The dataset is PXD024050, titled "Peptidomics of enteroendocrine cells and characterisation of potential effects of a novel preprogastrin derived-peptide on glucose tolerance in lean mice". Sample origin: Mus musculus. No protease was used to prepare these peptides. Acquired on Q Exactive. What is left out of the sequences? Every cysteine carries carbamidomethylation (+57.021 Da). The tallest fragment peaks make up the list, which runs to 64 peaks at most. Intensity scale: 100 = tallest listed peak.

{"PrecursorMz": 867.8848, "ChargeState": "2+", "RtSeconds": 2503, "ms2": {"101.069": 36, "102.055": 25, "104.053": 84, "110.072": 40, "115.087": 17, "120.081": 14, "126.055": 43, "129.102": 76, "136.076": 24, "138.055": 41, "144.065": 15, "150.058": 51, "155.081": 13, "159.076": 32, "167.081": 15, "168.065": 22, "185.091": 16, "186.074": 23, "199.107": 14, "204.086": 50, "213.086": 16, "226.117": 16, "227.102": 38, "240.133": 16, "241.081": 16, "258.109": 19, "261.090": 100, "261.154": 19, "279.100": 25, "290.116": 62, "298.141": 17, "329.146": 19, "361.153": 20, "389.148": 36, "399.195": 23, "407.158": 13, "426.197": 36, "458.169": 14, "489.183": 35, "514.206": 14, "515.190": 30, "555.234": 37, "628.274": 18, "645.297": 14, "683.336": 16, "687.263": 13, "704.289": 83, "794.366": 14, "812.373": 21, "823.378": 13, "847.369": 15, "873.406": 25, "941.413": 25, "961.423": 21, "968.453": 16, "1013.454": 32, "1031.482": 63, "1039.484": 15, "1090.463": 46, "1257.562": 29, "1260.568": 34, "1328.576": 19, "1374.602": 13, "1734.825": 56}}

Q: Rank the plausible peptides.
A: SAMANGIEKEPEAQEM
Certainty: 0.99

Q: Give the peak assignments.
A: y1 150.06, y2 279.10, y3 407.16, y6 704.29, y8 961.42, y9 1090.46, y11 1260.57, y12 1374.60, b2 159.08, b3 290.12, b4 361.15, b7 645.30, b10 1031.48, b12 1257.56, y2-H2O 261.09, y3-H2O 389.15, y6-NH3 687.26, b5-NH3 458.17, b6-H2O 514.21, b6-NH3 515.19, b7-NH3 628.27, b10-H2O 1013.45, EP-CO internal 199.11, EP internal 227.10, QE internal 258.11, PEA internal 298.14, EAQ internal 329.15, PEAQ internal 426.20, immonium Q 101.07, immonium E 102.06, immonium M 104.05